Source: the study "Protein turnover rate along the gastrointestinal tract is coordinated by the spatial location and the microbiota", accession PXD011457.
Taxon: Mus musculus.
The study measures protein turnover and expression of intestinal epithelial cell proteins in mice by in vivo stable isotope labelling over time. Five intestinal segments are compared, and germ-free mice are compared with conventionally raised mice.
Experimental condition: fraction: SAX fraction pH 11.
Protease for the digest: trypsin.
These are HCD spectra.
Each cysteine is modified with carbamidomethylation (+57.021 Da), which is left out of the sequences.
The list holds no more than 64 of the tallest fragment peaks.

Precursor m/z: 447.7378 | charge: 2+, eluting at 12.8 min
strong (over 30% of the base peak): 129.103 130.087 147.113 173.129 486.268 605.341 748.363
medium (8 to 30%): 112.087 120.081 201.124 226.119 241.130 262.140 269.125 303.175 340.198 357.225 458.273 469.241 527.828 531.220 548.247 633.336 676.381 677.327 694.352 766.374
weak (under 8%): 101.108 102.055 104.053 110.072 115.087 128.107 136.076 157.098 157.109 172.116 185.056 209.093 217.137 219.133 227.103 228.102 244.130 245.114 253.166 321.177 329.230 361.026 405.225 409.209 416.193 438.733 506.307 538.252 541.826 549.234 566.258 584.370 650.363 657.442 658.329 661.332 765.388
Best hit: SIREFDK - 99%
Formula: C39H63N11O13
Explained intensity: 72%
Bonds covered: 5 of 6
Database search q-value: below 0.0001
Precursor neutral mass: 893.461 Da
Labelled peaks: [(101.108, "imm K"), (102.055, "imm E"), (112.087, "imm R-NH3"), (120.081, "imm F"), (129.103, "y1-H2O"), (130.087, "y1-NH3"), (147.113, "y1"), (173.129, "a2"), (201.124, "b2"), (244.130, "y2-H2O"), (245.114, "y2-NH3"), (262.140, "y2"), (329.230, "a3"), (340.198, "b3-NH3"), (357.225, "b3"), (409.209, "y3"), (438.733, "p-H2O^2"), (458.273, "a4"), (469.241, "b4-NH3"), (486.268, "b4"), (538.252, "y4"), (548.247, "int(REFD)"), (605.341, "a5"), (633.336, "b5"), (677.327, "y5-NH3"), (694.352, "y5"), (748.363, "b6")]